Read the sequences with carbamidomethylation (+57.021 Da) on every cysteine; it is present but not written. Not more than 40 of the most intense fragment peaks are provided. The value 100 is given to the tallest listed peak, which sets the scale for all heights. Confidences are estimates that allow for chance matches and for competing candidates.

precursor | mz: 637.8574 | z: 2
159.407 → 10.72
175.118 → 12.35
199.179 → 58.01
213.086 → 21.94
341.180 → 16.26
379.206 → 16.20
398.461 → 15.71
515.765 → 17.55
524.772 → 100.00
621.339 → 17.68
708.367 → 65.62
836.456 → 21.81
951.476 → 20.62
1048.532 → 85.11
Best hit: LIPDKSELGFR
Conf.: 0.99
Lower-ranked matches: none
PTMs: none | Formula: C58H95N15O17 | Bond coverage: 7 of 10 | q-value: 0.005 | Order taken from the database: E7-L8, G9-F10
Labelled peaks: 175.118 (y1), 199.179 (a2), 213.086 (int PD), 341.180 (int PDK), 379.206 (y3), 515.765 (y9-H2O++), 524.772 (y9++), 621.339 (y5), 708.367 (y6), 836.456 (y7), 951.476 (y8), 1048.532 (y9)

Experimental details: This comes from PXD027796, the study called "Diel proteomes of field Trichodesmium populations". Recorded for this sample: organism: Trichodesmium; material: colonies of mixed morphology; setting: open ocean surface, subtropical Atlantic; extract: SDS protein extract, tryptic digest. Peptides were generated by digestion with trypsin. The data come from Q Exactive HF.